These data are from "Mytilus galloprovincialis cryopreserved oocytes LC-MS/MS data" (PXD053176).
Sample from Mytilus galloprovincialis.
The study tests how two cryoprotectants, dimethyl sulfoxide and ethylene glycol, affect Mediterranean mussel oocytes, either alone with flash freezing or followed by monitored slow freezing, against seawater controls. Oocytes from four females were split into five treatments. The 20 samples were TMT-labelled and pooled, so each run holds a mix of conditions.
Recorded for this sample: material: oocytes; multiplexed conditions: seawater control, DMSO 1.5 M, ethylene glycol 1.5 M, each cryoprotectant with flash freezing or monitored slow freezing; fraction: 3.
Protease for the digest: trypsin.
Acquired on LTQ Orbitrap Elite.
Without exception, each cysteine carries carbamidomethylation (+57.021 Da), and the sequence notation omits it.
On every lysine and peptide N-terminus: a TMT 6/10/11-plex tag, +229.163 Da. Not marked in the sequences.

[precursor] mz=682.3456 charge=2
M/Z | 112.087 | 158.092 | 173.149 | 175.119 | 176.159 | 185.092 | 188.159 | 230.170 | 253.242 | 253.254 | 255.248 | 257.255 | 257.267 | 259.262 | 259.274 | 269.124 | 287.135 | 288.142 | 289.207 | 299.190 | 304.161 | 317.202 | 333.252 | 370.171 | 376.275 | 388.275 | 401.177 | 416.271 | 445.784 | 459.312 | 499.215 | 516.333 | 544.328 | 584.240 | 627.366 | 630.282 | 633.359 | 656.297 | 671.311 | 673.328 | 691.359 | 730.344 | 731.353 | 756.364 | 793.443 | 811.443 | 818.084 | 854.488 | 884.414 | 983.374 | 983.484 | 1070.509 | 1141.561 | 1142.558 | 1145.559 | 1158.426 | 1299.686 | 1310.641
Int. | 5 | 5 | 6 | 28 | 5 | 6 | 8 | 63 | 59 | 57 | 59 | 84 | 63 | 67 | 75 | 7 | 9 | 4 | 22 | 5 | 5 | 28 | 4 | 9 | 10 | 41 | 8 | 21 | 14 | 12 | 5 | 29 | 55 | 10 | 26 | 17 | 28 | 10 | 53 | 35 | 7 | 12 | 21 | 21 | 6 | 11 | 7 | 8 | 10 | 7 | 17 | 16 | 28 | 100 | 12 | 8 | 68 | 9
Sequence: SVQM[+15.9949]PSANER - near certain
Modifications: oxidation on M4
Formula: C52[13C]4H95N16[15N]O20S
Theoretical neutral mass: 1362.6765 Da
Error: +0.1 ppm
Share of listed intensity explained: 32%
Backbone bonds with an ion: 6 of 9
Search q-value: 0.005
Fragment ions:
y1	175.119
y2	304.161
y6	673.328
b1	317.202
b2	416.271
b3	544.328
b4	691.359
y1-NH3	158.092
y2-NH3	287.135
y3-NH3	401.177
y6-NH3	656.297
y7-CH4SO	756.364
y9-CH4SO	983.484
b4-CH4SO	627.366
a1	289.207
a2	388.275
a3	516.333
internal PSAN	370.171
internal PSANE	499.215
immonium R-NH3	112.087
cleaved tag	230.170